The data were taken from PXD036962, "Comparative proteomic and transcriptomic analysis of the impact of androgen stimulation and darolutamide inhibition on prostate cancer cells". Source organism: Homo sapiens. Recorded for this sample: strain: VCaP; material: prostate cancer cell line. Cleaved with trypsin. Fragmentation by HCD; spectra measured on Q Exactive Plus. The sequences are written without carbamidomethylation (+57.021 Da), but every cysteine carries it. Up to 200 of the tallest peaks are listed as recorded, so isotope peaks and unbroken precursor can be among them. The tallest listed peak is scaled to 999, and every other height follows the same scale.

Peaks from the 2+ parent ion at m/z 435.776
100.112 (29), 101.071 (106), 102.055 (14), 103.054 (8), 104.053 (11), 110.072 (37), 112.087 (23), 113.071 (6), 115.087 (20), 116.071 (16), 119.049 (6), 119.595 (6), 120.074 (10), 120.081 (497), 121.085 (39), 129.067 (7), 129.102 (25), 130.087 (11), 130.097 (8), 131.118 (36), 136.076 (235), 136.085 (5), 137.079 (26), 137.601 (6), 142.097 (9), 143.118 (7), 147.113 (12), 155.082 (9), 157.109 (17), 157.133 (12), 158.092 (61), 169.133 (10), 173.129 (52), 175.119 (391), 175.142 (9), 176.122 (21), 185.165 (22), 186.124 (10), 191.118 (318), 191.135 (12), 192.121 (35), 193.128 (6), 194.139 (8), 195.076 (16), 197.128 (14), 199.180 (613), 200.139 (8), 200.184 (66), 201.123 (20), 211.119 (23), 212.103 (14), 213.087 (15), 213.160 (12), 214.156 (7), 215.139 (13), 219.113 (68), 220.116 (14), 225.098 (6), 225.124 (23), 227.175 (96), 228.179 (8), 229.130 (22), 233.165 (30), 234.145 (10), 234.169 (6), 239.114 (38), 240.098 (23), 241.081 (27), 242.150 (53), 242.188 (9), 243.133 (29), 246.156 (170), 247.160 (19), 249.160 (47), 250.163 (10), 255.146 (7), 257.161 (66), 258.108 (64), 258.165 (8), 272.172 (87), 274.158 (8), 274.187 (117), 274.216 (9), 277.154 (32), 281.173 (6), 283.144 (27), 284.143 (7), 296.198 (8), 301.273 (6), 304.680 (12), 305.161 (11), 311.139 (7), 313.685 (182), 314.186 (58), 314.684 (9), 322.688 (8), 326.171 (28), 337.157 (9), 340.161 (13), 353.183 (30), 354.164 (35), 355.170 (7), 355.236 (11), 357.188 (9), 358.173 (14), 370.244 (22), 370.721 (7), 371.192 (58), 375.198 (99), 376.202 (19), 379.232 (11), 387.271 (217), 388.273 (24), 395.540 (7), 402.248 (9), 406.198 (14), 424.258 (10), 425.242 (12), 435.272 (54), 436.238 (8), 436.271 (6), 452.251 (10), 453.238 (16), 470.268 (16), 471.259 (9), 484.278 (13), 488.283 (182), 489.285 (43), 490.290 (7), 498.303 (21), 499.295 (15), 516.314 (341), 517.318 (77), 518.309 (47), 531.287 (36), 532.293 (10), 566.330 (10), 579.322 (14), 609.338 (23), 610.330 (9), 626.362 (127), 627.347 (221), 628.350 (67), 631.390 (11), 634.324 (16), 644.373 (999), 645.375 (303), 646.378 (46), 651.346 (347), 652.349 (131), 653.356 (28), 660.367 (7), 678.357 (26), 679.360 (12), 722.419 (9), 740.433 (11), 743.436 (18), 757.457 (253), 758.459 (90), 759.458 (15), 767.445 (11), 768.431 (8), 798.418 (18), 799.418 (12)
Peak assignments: 101.071 -> Q immonium, 102.055 -> E immonium, 112.087 -> R-NH3 immonium, 157.109 -> y(1)-H2O, 158.092 -> y(1)-NH3, 175.119 -> y(1), 176.122 -> y(1) isotope, 185.165 -> int(IV-CO), 199.180 -> a(2), 200.184 -> a(2) isotope, 213.160 -> int(IV), 214.156 -> int(LQ-CO), 215.139 -> int(EI-CO), 225.124 -> int(EI-H2O), 227.175 -> b(2), 228.179 -> b(2) isotope, 240.098 -> int(QE-H2O), 242.150 -> int(LQ), 243.133 -> int(EI), 257.161 -> y(2)-NH3, 258.108 -> int(QE), 258.165 -> y(2)-NH3 isotope, 274.187 -> y(2), 313.685 -> y(5)-H2O++, 314.186 -> y(5)-H2O++ isotope, 322.688 -> y(5)++, 353.183 -> int(LQE-H2O), 355.236 -> b(3), 370.244 -> y(3)-NH3, 370.721 -> y(6)-NH3++, 371.192 -> int(LQE), 379.232 -> y(6)++, 387.271 -> y(3), 388.273 -> y(3) isotope, 484.278 -> b(4), 498.303 -> y(4)-H2O, 516.314 -> y(4), 517.318 -> y(4) isotope, 626.362 -> y(5)-H2O, 627.347 -> y(5)-NH3, 628.350 -> y(5)-NH3 isotope, 644.373 -> y(5), 645.375 -> y(5) isotope, 646.378 -> y(5) 2nd isotope, 740.433 -> y(6)-NH3, 757.457 -> y(6), 758.459 -> y(6) isotope, 759.458 -> y(6) 2nd isotope
Ranking:
1) LLQEIVR [0.99]
Calculated mass: 869.5335 Da
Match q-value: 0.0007
Protein's organism: Homo sapiens
Neutral mass: 869.537 Da
Looks chimeric with: AFYLEAR (2+, m/z 435.23): 219.113 -> b(2), 246.156 -> y(2), 375.198 -> y(3), 488.283 -> y(4), 651.346 -> y(5), 798.418 -> y(6)